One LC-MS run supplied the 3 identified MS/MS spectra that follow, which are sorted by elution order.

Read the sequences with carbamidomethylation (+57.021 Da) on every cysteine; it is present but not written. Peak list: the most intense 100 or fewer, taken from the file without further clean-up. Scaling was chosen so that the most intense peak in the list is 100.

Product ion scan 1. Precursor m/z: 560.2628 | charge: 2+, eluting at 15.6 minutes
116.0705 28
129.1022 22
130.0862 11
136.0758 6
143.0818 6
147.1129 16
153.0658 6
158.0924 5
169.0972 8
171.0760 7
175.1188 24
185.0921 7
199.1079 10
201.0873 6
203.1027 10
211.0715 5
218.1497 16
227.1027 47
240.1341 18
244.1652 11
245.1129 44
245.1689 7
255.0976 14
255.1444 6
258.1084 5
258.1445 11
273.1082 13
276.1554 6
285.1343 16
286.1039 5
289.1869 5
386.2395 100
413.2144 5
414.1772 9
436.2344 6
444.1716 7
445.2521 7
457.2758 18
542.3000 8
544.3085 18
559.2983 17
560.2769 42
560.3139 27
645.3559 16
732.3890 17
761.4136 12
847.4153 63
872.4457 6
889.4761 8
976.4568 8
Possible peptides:
#1 [Carbamyl]-TENSTSAPAAK, 0.90
Fragment annotation: 129.1022: y(1)-H2O | 130.0862: y(1)-NH3 | 147.1129: y(1) | 218.1497: y(2) | 240.1341: int APA | 289.1869: y(3) | 386.2395: y(4) | 457.2758: y(5) | 544.3085: y(6) | 645.3559: y(7) | 732.3890: y(8)

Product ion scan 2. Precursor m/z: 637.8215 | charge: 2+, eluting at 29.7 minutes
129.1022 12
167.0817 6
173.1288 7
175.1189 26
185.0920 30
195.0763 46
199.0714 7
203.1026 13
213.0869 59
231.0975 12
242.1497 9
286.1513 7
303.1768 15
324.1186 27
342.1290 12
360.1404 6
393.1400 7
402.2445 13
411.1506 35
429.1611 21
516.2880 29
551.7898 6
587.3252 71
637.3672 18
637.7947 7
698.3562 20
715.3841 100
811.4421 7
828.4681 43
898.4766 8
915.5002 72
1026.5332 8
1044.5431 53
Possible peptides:
#1 [Acetyl]-STESLQANVQR, 0.99
Fragment annotation: 175.1189: y(1) | 203.1026: a(2) | 213.0869: b(2)-H2O | 231.0975: b(2) | 242.1497: int LQ | 286.1513: y(2)-NH3 | 303.1768: y(2) | 342.1290: b(3)-H2O | 360.1404: b(3) | 402.2445: y(3) | 429.1611: b(4)-H2O | 516.2880: y(4) | 587.3252: y(5) | 698.3562: y(6)-NH3 | 715.3841: y(6) | 811.4421: y(7)-NH3 | 828.4681: y(7) | 898.4766: y(8)-NH3 | 915.5002: y(8) | 1026.5332: y(9)-H2O | 1044.5431: y(9)

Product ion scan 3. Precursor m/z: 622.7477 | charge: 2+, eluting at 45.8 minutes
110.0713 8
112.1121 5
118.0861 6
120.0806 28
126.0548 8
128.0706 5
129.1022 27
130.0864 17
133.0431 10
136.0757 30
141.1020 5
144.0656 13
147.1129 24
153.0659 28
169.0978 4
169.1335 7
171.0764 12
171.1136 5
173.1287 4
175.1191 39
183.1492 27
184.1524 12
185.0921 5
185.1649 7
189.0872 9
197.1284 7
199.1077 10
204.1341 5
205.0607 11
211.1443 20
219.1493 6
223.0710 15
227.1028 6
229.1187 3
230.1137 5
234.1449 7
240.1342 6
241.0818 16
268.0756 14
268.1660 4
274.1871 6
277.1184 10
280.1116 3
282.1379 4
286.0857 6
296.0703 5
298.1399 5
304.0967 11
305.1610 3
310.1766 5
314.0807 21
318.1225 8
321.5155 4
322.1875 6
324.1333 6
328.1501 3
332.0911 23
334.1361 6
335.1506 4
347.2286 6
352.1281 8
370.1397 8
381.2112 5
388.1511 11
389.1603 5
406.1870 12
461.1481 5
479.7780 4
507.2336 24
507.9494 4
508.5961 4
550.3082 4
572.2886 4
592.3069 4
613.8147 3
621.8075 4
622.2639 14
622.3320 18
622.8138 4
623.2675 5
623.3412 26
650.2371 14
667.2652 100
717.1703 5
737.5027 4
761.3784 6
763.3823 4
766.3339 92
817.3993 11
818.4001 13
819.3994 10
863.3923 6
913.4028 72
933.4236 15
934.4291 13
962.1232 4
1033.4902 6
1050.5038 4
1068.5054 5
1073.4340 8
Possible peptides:
#1 [Acetyl]-ECFVCTACR, 0.99
Fragment annotation: 120.0806: imm(F) | 133.0431: imm(C(cam)) | 144.0656: a(1) | 175.1191: y(1) | 304.0967: a(2) | 314.0807: b(2)-H2O | 318.1225: y(2)-NH3 | 332.0911: b(2) | 334.1361: y(5) 2+ | 335.1506: y(2) | 389.1603: y(3)-NH3 | 406.1870: y(3) | 461.1481: b(3)-H2O | 507.2336: y(4) | 650.2371: y(5)-NH3 | 667.2652: y(5) | 766.3339: y(6) | 913.4028: y(7) | 1073.4340: y(8)

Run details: Species: Homo sapiens. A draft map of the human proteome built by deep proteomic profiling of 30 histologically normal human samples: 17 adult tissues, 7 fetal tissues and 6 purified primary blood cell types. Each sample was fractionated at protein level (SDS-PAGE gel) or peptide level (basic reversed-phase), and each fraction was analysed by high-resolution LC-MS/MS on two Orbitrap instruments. Experimental condition: clinical group: histologically normal; time: adult; material: testis; extract: SDS-PAGE gel protein fractionation; method: gel fractionation, LTQ Orbitrap Elite; fraction: 20. Digestion protease: trypsin. Fragmentation: HCD.